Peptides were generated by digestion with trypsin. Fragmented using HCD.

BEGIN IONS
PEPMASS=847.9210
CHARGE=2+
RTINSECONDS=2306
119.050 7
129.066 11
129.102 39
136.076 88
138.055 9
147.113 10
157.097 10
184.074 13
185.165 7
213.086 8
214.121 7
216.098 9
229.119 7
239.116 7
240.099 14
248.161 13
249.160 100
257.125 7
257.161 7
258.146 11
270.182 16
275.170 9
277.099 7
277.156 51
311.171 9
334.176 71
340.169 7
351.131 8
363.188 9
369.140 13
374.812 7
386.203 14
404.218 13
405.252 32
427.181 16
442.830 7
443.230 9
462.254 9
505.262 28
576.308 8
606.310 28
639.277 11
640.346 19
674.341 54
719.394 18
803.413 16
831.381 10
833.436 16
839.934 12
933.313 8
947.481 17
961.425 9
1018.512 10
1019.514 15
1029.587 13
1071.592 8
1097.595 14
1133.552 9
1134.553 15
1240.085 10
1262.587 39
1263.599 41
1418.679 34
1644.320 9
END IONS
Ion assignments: 147.113 -> y1 +K; 275.170 -> y2 +Q; 404.218 -> y3 +E; 505.262 -> y4 +T; 606.310 -> y5 +T; 719.394 -> y6 +L; 833.436 -> y7 +N; 947.481 -> y8 +N; 1018.512 -> y9 +A; 1133.552 -> y10 +D; 1262.587 -> y11 +E; 1418.679 -> y13 +GV; 277.156 -> b2 +YL; 334.176 -> b3 +G; 129.102 -> y1-H2O; 257.161 -> y2-H2O; 258.146 -> y2-NH3; 386.203 -> y3-H2O; 249.160 -> a2; 157.097 -> internal GV; 229.119 -> internal VE; 270.182 -> internal LGV; 136.076 -> Y immonium; 1263.599 -> y11 iso1
Peptide: YLGVEDANNLTTEQK - secure, 99%
Modifications: none
Formula: C72H115N19O28
Theoretical neutral mass: 1693.8159 Da
Error: +6.8 ppm
Bonds covered: 13 of 14
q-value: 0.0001
Order taken from the database: Y1-L2